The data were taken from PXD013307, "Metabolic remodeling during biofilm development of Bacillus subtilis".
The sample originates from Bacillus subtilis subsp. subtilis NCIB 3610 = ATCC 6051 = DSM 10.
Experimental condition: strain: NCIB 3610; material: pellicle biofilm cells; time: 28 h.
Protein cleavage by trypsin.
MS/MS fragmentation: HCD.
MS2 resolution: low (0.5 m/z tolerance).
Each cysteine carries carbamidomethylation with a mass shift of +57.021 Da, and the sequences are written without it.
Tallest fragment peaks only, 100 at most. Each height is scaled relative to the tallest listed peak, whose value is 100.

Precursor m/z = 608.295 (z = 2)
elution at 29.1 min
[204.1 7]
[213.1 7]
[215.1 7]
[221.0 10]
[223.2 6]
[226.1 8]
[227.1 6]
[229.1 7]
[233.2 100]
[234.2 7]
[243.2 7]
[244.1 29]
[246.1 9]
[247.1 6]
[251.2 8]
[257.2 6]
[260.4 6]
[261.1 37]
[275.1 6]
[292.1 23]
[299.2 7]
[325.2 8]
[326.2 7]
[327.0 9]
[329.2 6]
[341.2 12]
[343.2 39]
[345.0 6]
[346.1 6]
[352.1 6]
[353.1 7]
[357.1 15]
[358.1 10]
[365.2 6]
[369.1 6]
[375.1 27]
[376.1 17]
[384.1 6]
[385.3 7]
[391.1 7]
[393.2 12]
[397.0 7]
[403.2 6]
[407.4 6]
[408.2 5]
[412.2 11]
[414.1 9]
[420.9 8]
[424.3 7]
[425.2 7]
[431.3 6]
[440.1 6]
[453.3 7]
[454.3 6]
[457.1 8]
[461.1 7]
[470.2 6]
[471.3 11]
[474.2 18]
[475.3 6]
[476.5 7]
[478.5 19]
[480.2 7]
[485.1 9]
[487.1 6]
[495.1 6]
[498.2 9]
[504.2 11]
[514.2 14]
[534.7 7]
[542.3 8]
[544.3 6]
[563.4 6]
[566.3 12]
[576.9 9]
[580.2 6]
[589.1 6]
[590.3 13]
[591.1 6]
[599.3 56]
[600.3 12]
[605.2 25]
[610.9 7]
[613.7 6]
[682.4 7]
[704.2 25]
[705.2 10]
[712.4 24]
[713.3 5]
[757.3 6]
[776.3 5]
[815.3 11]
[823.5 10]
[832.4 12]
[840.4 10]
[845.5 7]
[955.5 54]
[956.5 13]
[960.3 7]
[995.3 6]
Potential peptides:
1) GYYQVMVNNK | almost certain, 99%
Calculated monoisotopic mass: 1214.5754 Da
From protein: Serine/threonine-protein kinase PrkC (prkC, O34507)
Residues: 626-635
Taxon: Bacillus subtilis
Measured neutral mass: 1214.575 Da
Order not shown by the fragments: G1-Y2, N9-K10
Peak assignments: 221.0 -> b_2 | 244.1 -> y_2-NH3 | 261.1 -> y_2 | 357.1 -> y_3-H2O | 375.1 -> y_3 | 384.1 -> b_3 | 474.2 -> y_4 | 475.3 -> y_4 isotope | 495.1 -> b_4-NH3 | 498.2 -> y_8 2+ | 599.3 -> prec-H2O 2+ | 605.2 -> y_5 | 704.2 -> y_6 | 705.2 -> y_6 isotope | 832.4 -> y_7 | 955.5 -> b_8 | 956.5 -> b_8 isotope